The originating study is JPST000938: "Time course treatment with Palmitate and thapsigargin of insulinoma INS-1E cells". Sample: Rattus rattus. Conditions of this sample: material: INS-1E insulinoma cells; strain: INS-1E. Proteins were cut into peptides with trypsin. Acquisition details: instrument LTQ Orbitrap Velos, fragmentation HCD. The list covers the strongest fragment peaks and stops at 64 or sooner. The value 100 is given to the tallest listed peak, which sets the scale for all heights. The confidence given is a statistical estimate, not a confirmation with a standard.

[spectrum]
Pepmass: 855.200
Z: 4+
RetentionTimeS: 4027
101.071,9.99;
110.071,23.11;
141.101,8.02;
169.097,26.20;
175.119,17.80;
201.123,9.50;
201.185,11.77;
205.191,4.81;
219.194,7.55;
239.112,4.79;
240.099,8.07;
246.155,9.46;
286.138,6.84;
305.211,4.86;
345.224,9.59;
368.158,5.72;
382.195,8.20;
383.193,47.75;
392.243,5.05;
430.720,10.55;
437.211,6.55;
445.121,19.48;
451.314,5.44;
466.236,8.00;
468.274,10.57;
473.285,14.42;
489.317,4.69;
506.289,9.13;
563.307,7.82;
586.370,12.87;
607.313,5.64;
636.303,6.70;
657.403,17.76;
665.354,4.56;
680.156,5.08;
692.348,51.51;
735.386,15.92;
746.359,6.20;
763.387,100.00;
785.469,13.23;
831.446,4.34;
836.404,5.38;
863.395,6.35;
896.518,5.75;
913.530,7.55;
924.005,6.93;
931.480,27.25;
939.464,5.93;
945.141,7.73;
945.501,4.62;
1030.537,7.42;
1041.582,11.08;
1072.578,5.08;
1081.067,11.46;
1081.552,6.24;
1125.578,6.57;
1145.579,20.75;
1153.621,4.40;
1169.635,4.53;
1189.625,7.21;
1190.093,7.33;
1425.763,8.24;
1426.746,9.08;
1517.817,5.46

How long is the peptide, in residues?
30 residues.

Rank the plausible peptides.
[iTRAQ8plex]-SNGEAPAVDLGAADLAHVQQQQQQALQVAR
How sure: almost certain, 99%
Close rivals: none

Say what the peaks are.
175.119 (y1); 246.155 (y2); 345.224 (y3); 473.285 (y4); 586.370 (y5); 657.403 (y6); 785.469 (y7); 913.530 (y8); 1041.582 (y9); 1169.635 (y10); 1425.763 (y12); 831.446 (y14^2+); 392.243 (b1); 506.289 (b2); 563.307 (b3); 692.348 (b4); 763.387 (b5); 931.480 (b7); 1030.537 (b8); 1145.579 (b9); 746.359 (b5-NH3); 735.386 (a5); 141.101 (AP-CO internal); 169.097 (AP internal); 286.138 (AVD internal); 383.193 (PAVD internal); 437.211 (DLAH internal); 101.071 (Q immonium); 110.071 (H immonium); 305.211 (intact tag); 1426.746 (y12 iso1)

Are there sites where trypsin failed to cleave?
Zero missed sites.

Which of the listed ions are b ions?
b1, b2, b3, b4, b5, b7, b8 and b9.